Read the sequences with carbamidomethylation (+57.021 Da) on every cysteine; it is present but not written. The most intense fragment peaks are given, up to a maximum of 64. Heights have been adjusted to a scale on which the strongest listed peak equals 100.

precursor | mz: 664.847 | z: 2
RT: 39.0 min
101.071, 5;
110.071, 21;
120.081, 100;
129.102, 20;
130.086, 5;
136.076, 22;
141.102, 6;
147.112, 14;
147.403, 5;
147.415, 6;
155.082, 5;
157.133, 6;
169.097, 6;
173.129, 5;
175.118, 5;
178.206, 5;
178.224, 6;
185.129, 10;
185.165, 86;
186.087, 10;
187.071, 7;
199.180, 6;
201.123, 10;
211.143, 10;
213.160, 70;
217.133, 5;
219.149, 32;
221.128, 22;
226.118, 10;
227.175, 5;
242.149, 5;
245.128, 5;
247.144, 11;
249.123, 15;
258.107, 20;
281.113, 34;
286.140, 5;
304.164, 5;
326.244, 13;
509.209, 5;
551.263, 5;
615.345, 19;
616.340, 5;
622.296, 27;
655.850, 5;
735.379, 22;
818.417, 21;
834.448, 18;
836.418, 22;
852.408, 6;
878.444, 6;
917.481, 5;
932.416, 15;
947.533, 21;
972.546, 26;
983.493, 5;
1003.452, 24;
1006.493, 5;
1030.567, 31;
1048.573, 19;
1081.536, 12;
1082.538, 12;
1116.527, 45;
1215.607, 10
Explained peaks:
mz,ion
110.07,Imm-H
120.08,Imm-F
157.13,int(IA-CO)
185.13,int(IA)
185.17,a2
213.16,b2
221.13,int(TF-CO)
242.15,int(IAG)
249.12,int(TF)
281.11,y2
326.24,b3
655.85,p-H2O^2
834.45,b8
932.42,y8
947.53,b9
1003.45,y9
1030.57,b10-H2O
1048.57,b10
1116.53,y10
1215.61,y11
Putative peptide: IVIAGNHELTFD
Reliability: very strong
Modifications: none; Bond coverage: 7 of 11; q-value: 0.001; Residues whose order the peaks leave open: G5-E8, F11-D12

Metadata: Recorded for this sample: run type: standard; material: synthetic tryptic peptide pool. How were the spectra acquired? On Orbitrap Fusion ETD, using HCD. These are synthetic peptides, not a digest.